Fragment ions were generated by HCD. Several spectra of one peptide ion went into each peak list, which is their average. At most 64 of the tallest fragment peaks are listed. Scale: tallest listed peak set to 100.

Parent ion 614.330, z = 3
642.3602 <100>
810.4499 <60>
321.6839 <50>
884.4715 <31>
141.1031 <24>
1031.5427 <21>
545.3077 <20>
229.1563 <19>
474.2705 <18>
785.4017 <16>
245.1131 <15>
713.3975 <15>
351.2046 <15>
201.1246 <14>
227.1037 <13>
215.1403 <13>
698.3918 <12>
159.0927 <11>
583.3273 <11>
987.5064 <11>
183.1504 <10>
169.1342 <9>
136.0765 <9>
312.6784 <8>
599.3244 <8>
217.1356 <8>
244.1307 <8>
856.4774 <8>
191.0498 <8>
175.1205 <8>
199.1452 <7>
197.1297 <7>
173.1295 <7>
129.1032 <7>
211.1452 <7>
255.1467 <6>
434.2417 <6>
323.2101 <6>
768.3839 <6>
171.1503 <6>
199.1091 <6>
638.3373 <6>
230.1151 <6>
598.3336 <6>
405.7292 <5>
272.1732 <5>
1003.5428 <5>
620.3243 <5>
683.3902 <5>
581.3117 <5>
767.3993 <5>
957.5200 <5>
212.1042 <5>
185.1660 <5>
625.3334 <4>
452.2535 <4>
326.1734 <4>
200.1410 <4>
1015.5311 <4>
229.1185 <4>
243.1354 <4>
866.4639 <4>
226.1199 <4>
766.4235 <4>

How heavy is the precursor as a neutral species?
Multiplying (m/z − 1.00728) by 3 gives a neutral mass of 1839.968 Da.

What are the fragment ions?
175.1205 y1; 272.1732 y2; 474.2705 y4; 545.3077 y5; 642.3602 y6; 321.6839 y6++; 713.3975 y7; 810.4499 y8; 405.7292 y8++; 957.5200 y9; 638.3373 b6; 785.4017 b7; 884.4715 b8; 1031.5427 b9; 255.1467 y2-NH3; 625.3334 y6-NH3; 312.6784 y6-H2O++; 620.3243 b6-H2O; 767.3993 b7-H2O; 866.4639 b8-H2O; 856.4774 a8; 1003.5428 a9; 169.1342 int. PV-CO; 173.1295 int. VT-CO; 197.1297 int. PV; 199.1091 int. TP; 201.1246 int. VT; 351.2046 int. PGPV; 452.2535 int. PGPVT; 599.3244 int. PGPVTF; 159.0927 Imm-W

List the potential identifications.
1) WPGPVTFVFPAPATTPR, secure, 99%

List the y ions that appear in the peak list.
y1, y2, y4, y5, y6, y7, y8 and y9.